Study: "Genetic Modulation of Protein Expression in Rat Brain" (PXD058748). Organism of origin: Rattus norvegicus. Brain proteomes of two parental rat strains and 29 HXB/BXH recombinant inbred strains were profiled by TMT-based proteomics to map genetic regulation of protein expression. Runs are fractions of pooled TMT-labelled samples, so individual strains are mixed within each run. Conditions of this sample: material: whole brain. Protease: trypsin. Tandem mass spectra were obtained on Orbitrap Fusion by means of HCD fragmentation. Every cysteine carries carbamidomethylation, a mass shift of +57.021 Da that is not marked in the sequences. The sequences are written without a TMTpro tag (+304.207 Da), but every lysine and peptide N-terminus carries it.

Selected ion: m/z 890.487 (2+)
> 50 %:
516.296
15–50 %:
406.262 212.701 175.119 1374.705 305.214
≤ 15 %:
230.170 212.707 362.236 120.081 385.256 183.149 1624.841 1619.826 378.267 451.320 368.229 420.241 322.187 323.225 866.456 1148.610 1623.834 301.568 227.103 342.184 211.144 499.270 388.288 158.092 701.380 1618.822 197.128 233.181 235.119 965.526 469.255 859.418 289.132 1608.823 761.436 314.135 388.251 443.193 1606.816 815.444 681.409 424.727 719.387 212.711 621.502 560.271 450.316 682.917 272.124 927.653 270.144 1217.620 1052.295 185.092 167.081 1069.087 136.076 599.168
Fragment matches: 175.12 is y1 +R, 385.26 is y3 +PI, 516.30 is y4 +M, 815.44 is y7 +LAD, 1148.61 is y10 +SFV, 1374.71 is y12 +PE, 406.26 is b1 +T, 719.39 is b4 +PES, 866.46 is b5 +F, 965.53 is b6 +V, 158.09 is y1-NH3, 368.23 is y3-NH3, 499.27 is y4-NH3, 701.38 is b4-H2O, 378.27 is a1, 183.15 is PI-CO internal, 211.14 is PI internal, 227.10 is PE internal, 314.14 is PES internal, 342.18 is MPI internal, 560.27 is PESFV internal, 120.08 is F immonium, 305.21 is intact tag
Putative peptide: TPESFVLADMPIR, confident, 99%
Modifications: only the fixed ones
Intensity explained: 58%
Bonds covered: 8 of 12
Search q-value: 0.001